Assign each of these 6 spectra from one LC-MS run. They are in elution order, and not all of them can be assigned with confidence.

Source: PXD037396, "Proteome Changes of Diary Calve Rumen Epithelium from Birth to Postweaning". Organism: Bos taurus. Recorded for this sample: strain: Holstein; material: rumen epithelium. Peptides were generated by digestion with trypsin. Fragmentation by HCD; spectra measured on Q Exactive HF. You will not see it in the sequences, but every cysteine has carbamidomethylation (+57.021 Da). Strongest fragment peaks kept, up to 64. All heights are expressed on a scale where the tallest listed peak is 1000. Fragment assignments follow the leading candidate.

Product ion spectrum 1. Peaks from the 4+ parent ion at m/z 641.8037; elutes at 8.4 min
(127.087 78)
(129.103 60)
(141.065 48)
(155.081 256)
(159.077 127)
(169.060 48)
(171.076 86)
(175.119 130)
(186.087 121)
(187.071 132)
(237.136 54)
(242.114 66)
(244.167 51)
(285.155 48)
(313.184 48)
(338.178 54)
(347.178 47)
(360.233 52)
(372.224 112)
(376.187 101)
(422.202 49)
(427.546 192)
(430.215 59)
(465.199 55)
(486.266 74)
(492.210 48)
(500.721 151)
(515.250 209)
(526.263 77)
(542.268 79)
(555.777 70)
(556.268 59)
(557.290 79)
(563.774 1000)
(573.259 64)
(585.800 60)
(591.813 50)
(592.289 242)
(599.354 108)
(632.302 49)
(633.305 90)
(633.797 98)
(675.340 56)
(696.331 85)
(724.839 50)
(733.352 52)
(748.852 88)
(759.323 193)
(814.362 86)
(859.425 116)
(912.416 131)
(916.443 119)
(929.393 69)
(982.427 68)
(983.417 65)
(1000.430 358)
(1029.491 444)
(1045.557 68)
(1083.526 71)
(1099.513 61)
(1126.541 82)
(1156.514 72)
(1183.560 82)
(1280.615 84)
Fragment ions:
175.119 → y1
360.233 → y3
675.340 → y6
338.178 → y6++
859.425 → y8
430.215 → y8++
916.443 → y9
1029.491 → y10
515.250 → y10++
1126.541 → y11
563.774 → y11++
376.187 → y11+++
1183.560 → y12
592.289 → y12++
1280.615 → y13
427.546 → y13+++
733.352 → y15++
187.071 → b2
573.259 → b6
759.323 → b8
929.393 → b10
465.199 → b10++
1000.430 → b11
500.721 → b11++
1099.513 → b12
1156.514 → b13
632.302 → y13-NH3++
696.331 → y14-NH3++
724.839 → y15-NH3++
169.060 → b2-H2O
982.427 → b11-H2O
983.417 → b11-NH3
492.210 → b11-NH3++
159.077 → a2
127.087 → int. PG-CO
155.081 → int. PG
171.076 → int. P(+15.99)G
186.087 → int. GQ
242.114 → int. P(+15.99)GA
285.155 → int. VGQ
422.202 → int. PGPP(+15.99)G
526.263 → int. P(+15.99)GAVGQ
Peptide call: GESGNKGEP(+15.99)GAVGQPGPP(+15.99)GPSGEEGKR (confidence 0.75)

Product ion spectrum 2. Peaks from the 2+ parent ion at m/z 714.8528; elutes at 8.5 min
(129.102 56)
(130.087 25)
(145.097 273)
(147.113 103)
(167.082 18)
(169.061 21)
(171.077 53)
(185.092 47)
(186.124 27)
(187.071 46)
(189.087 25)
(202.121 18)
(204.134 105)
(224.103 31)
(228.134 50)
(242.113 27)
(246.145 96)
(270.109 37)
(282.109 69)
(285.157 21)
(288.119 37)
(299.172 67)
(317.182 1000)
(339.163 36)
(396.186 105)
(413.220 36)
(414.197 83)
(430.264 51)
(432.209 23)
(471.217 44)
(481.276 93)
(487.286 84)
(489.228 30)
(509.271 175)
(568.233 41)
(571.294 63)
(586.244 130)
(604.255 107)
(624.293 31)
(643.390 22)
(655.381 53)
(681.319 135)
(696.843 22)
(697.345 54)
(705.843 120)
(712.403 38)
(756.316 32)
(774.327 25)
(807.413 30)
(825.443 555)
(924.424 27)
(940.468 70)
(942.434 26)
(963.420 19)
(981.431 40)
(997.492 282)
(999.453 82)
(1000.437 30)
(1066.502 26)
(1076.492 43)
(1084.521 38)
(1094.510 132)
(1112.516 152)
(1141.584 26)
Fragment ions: none
Peptide call: none found

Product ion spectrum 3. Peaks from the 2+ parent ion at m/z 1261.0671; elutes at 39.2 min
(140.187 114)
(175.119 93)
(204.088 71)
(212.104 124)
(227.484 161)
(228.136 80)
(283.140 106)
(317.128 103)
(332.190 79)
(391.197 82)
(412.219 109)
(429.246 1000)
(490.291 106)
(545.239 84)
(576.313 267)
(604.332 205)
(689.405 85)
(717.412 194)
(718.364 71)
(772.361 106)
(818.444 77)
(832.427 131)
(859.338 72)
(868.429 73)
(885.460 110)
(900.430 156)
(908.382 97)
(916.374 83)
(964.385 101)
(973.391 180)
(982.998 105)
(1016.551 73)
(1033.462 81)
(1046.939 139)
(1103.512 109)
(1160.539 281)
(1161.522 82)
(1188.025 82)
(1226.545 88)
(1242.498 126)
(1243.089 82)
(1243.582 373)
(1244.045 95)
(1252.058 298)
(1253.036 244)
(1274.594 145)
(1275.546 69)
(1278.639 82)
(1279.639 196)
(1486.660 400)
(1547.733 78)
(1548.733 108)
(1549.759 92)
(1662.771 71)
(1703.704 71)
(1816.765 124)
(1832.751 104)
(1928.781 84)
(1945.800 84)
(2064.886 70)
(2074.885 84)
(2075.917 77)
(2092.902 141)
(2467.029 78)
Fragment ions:
332.190 → y3
429.246 → y4
576.313 → y5
689.405 → y6
818.444 → y7
1278.639 → y10
1547.733 → y13
1662.771 → y14
900.430 → y15++
1103.512 → y19++
859.338 → b7
1945.800 → b16
973.391 → b16++
1046.939 → b17++
412.219 → y4-NH3
1188.025 → y20-NH3++
1928.781 → b16-NH3
964.385 → b16-H2O++
2074.885 → b17-H2O
1252.058 → prec-H2O++
283.140 → int. PNA
1548.733 → y13 M+1
Peptide call: EWGYADHN(+0.98)GPDHWHELFPNAK (confidence 0.85)

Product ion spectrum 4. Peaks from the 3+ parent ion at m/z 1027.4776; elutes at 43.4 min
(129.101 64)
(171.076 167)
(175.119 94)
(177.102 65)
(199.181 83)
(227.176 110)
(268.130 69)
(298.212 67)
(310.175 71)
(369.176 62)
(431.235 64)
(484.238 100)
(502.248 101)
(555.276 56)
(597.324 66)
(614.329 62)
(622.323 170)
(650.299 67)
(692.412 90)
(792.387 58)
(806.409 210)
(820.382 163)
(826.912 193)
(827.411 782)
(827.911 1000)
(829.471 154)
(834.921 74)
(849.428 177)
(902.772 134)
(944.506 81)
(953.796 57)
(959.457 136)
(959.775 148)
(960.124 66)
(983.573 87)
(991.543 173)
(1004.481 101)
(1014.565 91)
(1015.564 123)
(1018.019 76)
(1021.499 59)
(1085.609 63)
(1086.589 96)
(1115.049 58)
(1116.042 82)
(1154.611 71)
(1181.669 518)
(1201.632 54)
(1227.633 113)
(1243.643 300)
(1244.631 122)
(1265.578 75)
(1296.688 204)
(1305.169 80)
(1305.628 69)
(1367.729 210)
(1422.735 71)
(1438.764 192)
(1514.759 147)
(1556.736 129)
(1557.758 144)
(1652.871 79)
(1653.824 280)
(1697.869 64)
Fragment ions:
175.119 → y1
692.412 → y6
829.471 → y7
944.506 → y8
1243.643 → y11
622.323 → y11++
1514.759 → y14
806.409 → y15++
834.921 → y16++
959.457 → y29+++
177.102 → a2
Peptide call: GFP(+15.99)GPP(+15.99)GPDGLP(+15.99)GSMGPP(+15.99)GTP(+15.99)SVDHGFLVTR (confidence 0.25); else GFP(+15.99)GPPGPDGLP(+15.99)GSM(+15.99)GPP(+15.99)GTP(+15.99)SVDHGFLVTR (confidence 0.05)

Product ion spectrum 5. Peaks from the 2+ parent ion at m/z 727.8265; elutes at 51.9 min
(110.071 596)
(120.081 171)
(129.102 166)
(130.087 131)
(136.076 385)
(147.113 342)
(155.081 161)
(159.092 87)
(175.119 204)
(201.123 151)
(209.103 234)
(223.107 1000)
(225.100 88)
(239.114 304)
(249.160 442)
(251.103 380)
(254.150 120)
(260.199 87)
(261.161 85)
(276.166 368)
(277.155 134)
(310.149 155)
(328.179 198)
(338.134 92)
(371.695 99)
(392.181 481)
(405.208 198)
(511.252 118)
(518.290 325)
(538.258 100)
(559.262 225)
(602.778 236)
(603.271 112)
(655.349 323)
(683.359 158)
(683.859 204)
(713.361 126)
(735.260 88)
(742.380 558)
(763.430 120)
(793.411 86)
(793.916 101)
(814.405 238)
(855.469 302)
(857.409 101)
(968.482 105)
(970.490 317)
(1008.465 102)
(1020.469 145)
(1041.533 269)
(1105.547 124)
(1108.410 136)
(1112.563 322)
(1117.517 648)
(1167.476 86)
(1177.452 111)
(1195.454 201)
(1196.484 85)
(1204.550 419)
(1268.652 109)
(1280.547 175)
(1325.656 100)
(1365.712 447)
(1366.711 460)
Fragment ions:
147.113 → y1
260.199 → y2
742.380 → y6
371.695 → y6++
857.409 → y7
1020.469 → y8
1117.517 → y9
559.262 → y9++
1204.550 → y10
602.778 → y10++
251.103 → b2
338.134 → b3
1108.410 → b9
1195.454 → b10
129.102 → y1-H2O
130.087 → y1-NH3
1177.452 → b10-H2O
223.107 → a2
136.076 → imm. Y
Peptide call: SYSPYDMLESIK with a sodium ion in place of a proton (+21.982 Da) (unlocalised) (confidence 0.90)

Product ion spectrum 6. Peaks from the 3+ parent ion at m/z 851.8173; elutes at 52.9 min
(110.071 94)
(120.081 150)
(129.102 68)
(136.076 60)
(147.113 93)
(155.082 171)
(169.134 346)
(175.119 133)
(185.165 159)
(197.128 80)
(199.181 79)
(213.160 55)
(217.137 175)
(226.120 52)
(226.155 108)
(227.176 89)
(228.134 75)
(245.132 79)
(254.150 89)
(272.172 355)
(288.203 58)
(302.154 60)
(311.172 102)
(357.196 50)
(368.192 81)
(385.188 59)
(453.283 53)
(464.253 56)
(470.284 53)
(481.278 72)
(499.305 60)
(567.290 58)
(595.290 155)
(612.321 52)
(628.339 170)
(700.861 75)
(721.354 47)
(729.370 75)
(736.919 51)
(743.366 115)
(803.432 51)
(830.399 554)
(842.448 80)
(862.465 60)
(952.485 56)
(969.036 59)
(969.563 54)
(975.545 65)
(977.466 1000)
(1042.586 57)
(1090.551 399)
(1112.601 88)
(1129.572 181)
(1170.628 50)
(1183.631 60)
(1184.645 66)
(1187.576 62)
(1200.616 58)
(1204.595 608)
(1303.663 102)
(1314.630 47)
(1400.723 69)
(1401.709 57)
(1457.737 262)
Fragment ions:
147.113 → y1
1042.586 → y17++
213.160 → b2
129.102 → y1-H2O
185.165 → a2
110.071 → imm. H
120.081 → imm. F
Peptide call: LVQQFLTLRPDQQLHIFNTLK at M+1 (confidence 0.55)